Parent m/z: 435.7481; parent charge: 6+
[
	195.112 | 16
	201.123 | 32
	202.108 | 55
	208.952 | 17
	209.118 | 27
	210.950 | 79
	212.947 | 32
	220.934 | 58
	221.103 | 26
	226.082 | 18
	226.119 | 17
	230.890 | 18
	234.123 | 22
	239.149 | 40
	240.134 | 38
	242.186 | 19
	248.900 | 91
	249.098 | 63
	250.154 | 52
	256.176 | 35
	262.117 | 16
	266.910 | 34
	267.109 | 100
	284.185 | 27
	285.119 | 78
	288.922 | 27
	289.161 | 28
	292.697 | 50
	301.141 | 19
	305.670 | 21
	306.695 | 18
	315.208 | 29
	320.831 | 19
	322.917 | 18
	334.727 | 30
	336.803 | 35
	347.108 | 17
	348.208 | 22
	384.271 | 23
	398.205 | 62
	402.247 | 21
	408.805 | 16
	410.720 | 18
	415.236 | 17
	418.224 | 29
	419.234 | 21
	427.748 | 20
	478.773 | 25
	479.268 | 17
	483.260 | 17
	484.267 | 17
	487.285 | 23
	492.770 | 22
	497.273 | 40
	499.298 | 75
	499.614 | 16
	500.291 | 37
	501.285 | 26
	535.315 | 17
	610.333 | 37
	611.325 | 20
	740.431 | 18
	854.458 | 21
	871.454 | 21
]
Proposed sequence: VRKDLQNFLKKENKNEKVIEH, probability 0.99
Formula: C115H193N35O34
Calculated monoisotopic mass: 2608.4449 Da
Share of listed intensity explained: 34%
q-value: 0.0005
Protein match: Protein S100-A9 (S100A9, P06702)
Residues: 41-61
Taxon: Homo sapiens
Neutral mass: 2608.445 Da
Order not fixed by the main ion series: V1-R2, L9-K17, E20-H21
Matched peaks: 239.15 b2-NH3+, 240.13 y4-H2O++, 250.15 b4++, 256.18 b2+, 267.11 y2-H2O+, 285.12 y2+, 306.70 b5++, 384.27 b3+, 398.21 y3+, 419.23 b7-NH3++, 427.75 b7++, 479.27 y4-H2O+, 492.77 b8-NH3++, 497.27 y4+, 499.30 b4+, 501.29 b8++, 740.43 b6+

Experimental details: The material is from Homo sapiens. The sample: material: urine; method: CE-MS/MS, Orbitrap Velos, positive mode, HCD. Peptides analyzed as is, no protease digest.